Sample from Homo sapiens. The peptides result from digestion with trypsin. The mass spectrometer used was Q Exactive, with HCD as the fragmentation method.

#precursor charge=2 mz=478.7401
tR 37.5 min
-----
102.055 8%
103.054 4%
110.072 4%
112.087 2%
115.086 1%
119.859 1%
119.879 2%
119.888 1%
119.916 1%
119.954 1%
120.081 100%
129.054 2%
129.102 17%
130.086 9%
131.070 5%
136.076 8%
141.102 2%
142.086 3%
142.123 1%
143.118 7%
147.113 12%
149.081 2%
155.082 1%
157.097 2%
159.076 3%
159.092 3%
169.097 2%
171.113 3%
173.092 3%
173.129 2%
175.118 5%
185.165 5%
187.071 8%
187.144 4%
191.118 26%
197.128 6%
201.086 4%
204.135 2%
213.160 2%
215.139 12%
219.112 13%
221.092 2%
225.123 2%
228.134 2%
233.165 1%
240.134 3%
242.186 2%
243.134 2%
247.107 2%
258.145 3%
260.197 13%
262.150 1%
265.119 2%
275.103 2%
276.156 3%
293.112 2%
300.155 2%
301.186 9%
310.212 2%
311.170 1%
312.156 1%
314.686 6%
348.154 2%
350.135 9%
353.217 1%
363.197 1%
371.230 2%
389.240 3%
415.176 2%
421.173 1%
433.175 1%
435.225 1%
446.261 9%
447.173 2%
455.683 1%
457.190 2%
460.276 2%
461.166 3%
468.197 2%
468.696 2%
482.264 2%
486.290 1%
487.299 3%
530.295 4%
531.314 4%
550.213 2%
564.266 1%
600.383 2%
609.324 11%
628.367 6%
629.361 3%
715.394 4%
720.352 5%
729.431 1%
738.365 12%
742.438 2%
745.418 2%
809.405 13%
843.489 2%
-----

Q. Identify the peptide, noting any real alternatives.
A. FAEYGEIK (confidence 99%)

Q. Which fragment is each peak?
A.
120.081,Imm-F
191.118,a2
129.102,y1-H2O
809.405,y7
260.197,y2
219.112,b2
147.113,y1
738.365,y6
215.139,internal EI-CO
609.324,y5
350.135,internal EYG
446.261,y4
130.086,y1-NH3
102.055,Imm-E
136.076,Imm-Y
187.071,internal GE
720.352,y6-H2O
201.086,internal AE
389.240,y3
173.092,internal AE-CO
159.076,internal GE-CO
371.230,y3-H2O
242.186,y2-H2O
225.123,internal EI-H2O
348.154,b3
243.134,internal EI
265.119,internal EY-CO
275.103,internal EY-H2O
221.092,internal YG
300.155,internal GEI
293.112,internal EY
421.173,internal AEYG

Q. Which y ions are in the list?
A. y1, y2, y3, y4, y5, y6 and y7.